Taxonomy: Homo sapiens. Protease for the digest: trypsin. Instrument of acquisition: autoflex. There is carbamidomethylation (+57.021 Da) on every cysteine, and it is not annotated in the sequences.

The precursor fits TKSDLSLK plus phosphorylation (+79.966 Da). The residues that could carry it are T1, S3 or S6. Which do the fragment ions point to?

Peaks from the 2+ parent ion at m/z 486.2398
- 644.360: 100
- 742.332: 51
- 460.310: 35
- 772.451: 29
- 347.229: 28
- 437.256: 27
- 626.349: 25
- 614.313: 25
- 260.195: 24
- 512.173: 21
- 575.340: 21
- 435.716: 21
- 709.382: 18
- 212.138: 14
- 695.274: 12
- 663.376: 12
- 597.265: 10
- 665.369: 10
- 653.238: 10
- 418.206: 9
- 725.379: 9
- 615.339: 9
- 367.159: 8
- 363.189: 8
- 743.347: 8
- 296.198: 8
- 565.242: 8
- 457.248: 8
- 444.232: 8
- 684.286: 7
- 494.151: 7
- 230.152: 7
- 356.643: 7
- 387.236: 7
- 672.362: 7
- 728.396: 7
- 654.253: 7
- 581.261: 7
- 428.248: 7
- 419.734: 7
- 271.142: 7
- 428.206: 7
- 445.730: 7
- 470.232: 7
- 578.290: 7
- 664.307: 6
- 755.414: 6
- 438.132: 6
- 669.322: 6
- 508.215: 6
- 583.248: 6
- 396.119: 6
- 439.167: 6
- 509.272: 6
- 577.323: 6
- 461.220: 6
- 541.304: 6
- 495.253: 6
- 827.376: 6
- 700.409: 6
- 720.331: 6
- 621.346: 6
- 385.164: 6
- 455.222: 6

The peptide is TKS[Phospho]DLSLK; the site is S3. For b2 at 230.152, y7²⁺ at 435.716 and y6 at 742.332, S3 gives a match and placement on T1 gives none. Putting the modification on S3 matches y3 at 347.229, y4 at 460.310 and b4 at 512.173; putting it on S6 does not.

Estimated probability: 98%
Ions assigned: 260.195 y2 +LK | 347.229 y3 +S | 460.310 y4 +L | 575.340 y5 +D | 742.332 y6 +S[Phospho] | 435.716 y7²⁺ +K | 230.152 b2 +TK | 512.173 b4 +S[Phospho]D | 356.643 b6²⁺ +LS | 644.360 y6-H3PO4 | 772.451 y7-H3PO4 | 212.138 b2-H2O | 614.313 b6-H3PO4 | 437.256 p-H3PO4²⁺